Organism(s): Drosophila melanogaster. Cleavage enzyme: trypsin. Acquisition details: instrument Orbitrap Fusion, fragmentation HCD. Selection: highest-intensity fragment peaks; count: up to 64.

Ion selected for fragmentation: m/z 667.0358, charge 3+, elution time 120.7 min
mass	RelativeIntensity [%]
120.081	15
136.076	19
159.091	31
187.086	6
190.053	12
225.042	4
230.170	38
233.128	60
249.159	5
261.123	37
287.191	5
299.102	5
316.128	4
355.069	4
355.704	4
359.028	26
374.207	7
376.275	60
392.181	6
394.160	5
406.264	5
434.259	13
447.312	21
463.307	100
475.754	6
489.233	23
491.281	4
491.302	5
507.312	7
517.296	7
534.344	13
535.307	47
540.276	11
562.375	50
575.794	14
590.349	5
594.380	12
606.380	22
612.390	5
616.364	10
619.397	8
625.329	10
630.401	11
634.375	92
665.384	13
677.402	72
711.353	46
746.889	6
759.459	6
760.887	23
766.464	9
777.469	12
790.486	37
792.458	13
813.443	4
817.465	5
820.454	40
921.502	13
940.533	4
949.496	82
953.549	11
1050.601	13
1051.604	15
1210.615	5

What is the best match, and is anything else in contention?
(tmt)-GFTVWEPYLDVSK(tmt) (99%)

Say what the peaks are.
- y1, 376.275
- y2, 463.307
- y3, 562.375
- y4, 677.402
- y5, 790.486
- y6, 953.549
- y7, 1050.601
- b1, 287.191
- b2, 434.259
- b3, 535.307
- b4, 634.375
- b5, 820.454
- b6, 949.496
- b3-H2O, 517.296
- b4-H2O, 616.364
- a2, 406.264
- a3, 507.312
- a4, 606.380
- a5, 792.458
- a6, 921.502
- internal-PY-CO, 233.128
- internal-PY, 261.123
- internal-WE, 316.128
- internal-PYL, 374.207
- internal-YLD, 392.181
- internal-PYLD, 489.233
- immonium F, 120.081
- immonium Y, 136.076
- immonium W, 159.091
- intact tag, 230.170
- y7+i, 1051.604

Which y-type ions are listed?
y1, y2, y3, y4, y5, y6 and y7.

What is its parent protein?
Rabconnectin-3B, isoform A (Rbcn-3B, Q9W543), residues 1250 to 1262.